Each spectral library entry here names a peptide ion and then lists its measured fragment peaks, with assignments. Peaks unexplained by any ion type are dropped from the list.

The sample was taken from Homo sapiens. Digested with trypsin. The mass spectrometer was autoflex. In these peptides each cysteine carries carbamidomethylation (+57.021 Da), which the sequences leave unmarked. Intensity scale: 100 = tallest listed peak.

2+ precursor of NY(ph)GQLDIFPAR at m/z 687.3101
216.041 5 imm Y(ph)
301.055 4 Y(ph)G internal
326.181 4 y3-NH3
330.082 30 a2
341.051 6 b2-NH3
343.207 53 y3
358.077 50 b2
398.075 5 b3-NH3
415.100 24 b3
429.113 5 Y(ph)GQ internal
471.259 2 y8-H2O++
472.268 5 y4-H2O
490.275 80 y4
515.163 9 a4
542.195 8 Y(ph)GQL internal
543.158 44 b4
603.358 58 y5
630.297 4 y10++
656.243 22 b5
678.796 4 precursor-NH3++
679.298 4 precursor-NH3++ iso1
718.384 100 y6
753.256 4 b6-H2O
754.239 6 b6-NH3
771.267 34 b6
831.468 78 y7
867.330 13 b7-NH3
884.346 13 b7
942.505 4 y8-NH3
959.526 24 y8
998.542 2 y9-H2O
999.523 6 y9-NH3
1000.533 7 y9-NH3 iso1
1016.548 78 y9
1031.416 17 b8
1259.573 8 y10
Conf.: 0.99

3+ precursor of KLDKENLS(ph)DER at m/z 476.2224
304.160 24 y2
357.209 32 b3
373.169 10 DKE internal
419.191 9 y3
470.213 24 precursor-H2O+++
485.305 9 b4
486.258 10 LDKE internal
486.737 14 y8-H3PO4++
488.211 37 y4-H3PO4
504.750 8 b8++
513.263 13 b9-H3PO4++
535.728 11 y8++
544.260 35 y9-H3PO4++
562.256 12 b9++
584.235 9 y9-H2O++
586.181 21 y4
600.800 38 y10-H3PO4++
601.292 100 y5-H3PO4
649.784 49 y10++
711.354 19 b6-NH3
715.339 54 y6-H3PO4
728.386 7 b6
844.387 9 y7-H3PO4
942.358 12 y7
Conf.: 0.99

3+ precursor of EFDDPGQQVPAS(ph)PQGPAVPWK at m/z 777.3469
249.120 9 a2
259.102 7 b2-H2O
268.166 5 VPA internal
336.097 9 PAS(ph) internal
349.207 4 y6++
374.133 9 b3-H2O
430.243 26 y3
490.269 10 y9++
507.174 9 b4
510.264 4 PGQQV internal
524.781 5 y10-H3PO4++
529.306 5 y4
573.763 7 y10++
586.208 7 b5-H2O
608.825 4 y12-H3PO4++
609.281 4 y11++
657.812 100 y12++
697.404 4 y6
707.345 12 y13++
722.386 4 y14-H3PO4++
744.693 16 precursor-H3PO4+++
745.026 26 precursor-H3PO4+++ iso1
754.417 8 y7
771.389 6 y14++
789.301 13 b7
863.449 11 y17-H3PO4++
882.488 5 y8
912.444 5 y17++
917.366 15 b8
962.504 5 y9-NH3
969.947 4 y18++
979.518 4 y9
1016.432 53 b9
1314.611 9 y12
Conf.: 0.99

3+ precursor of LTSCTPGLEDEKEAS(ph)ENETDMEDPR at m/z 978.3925
272.171 39 y2
349.118 8 TSC internal
387.196 7 y3
446.168 5 SCTP internal
450.164 4 TSCT internal
462.194 16 b4
516.242 11 y4
545.240 15 b5-H2O
563.247 46 b5
641.281 8 PGLEDE internal
647.282 14 y5
737.266 5 y12++
762.318 10 y6
800.865 4 b15-H3PO4++
830.403 21 b8
863.349 22 y7
907.019 19 y23+++
938.867 5 y16-H3PO4++
945.734 46 precursor-H3PO4+++
971.402 4 b17++
972.382 25 precursor-H2O+++
1035.903 6 b18++
1052.389 4 y17++
1136.981 27 y20-H3PO4++
1176.963 6 y20-H2O++
1177.450 6 y20-NH3++
1185.958 100 y20++
1227.489 4 y21-H2O++
1236.489 19 y21++
1331.505 26 b23++
1360.023 4 y23++
Conf.: 0.99